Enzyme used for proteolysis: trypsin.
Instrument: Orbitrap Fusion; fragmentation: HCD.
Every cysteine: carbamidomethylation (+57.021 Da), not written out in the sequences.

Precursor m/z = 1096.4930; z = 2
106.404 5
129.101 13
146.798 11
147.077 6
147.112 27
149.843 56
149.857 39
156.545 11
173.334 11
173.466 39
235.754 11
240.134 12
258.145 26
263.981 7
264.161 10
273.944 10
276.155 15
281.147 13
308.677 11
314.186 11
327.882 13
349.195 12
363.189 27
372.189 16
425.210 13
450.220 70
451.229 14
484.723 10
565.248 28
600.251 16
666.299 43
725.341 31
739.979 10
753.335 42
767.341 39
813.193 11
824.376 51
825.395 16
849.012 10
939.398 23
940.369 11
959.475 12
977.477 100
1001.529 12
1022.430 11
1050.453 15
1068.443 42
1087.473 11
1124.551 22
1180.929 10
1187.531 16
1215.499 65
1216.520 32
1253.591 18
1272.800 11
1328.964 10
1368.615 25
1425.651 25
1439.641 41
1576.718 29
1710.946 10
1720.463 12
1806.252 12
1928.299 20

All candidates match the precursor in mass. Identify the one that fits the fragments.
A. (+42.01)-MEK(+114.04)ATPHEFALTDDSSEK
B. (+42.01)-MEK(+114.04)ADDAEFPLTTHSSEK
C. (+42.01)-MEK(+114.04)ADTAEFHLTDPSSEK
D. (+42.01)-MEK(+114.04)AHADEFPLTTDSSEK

Which one? D, (+42.01)-MEK(+114.04)AHADEFPLTTDSSEK.

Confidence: near certain, 99%
Annotation:
- y1+, 147.112
- y2+, 276.155
- y3+, 363.189
- y4+, 450.220
- y5+, 565.248
- y6+, 666.299
- y7+, 767.341
- y9+, 977.477
- y10+, 1124.551
- y11+, 1253.591
- y12+, 1368.615
- y13+, 1439.641
- y14+, 1576.718
- b5+, 753.335
- b6+, 824.376
- b7+, 939.398
- b8+, 1068.443
- b9+, 1215.499
- b11+, 1425.651
- y1-H2O+, 129.101
- y2-H2O+, 258.145
- y9-H2O+, 959.475
- a5+, 725.341
- parent-H2O++, 1087.473
- internal-EK(+114.04), 372.189